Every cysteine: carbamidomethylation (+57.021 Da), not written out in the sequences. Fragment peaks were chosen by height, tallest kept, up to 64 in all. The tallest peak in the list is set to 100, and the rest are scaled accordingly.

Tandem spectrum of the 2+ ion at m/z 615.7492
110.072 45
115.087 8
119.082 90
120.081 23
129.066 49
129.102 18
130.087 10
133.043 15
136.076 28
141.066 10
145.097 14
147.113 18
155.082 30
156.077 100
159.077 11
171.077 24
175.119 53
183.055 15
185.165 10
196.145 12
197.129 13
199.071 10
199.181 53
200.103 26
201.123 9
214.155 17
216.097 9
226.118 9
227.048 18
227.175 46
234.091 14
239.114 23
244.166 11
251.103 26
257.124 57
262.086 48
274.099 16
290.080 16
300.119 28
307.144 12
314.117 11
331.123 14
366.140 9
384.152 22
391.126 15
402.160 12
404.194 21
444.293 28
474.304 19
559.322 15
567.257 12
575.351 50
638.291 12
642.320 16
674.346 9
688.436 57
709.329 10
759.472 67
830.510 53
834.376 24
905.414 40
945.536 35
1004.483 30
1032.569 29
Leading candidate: TCEMAAYFTH [0.99]
Modified residues: only the fixed ones | Molecular formula: C53H75N13O17S2 | Mass error: -0.6 ppm | Cleavages seen: 8 of 9 | Measured neutral mass: 1229.484 Da | Residues whose order the peaks leave open: T1-C2
Fragment ions: 110.072 is immonium H | 120.081 is immonium F | 133.043 is immonium C(cam) | 136.076 is immonium Y | 156.077 is y(1)+ | 234.091 is a(2)+ | 239.114 is y(2)-H2O+ | 257.124 is y(2)+ | 262.086 is b(2)+ | 391.126 is b(3)+ | 404.194 is y(3)+ | 567.257 is y(4)+ | 638.291 is y(5)+ | 709.329 is y(6)+

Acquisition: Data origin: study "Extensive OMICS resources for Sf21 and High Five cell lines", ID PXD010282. Species in the dataset: Spodoptera frugiperda and Trichoplusia ni. The sample: strain: Sf21; material: cells; extract: tryptic peptides, high pH reversed-phase prefractionated; method: MaxQuant Andromeda peak list, HCD FTMS. Protein digestion was performed with trypsin. The software merged each recognised isotope cluster into one peak at charge 1.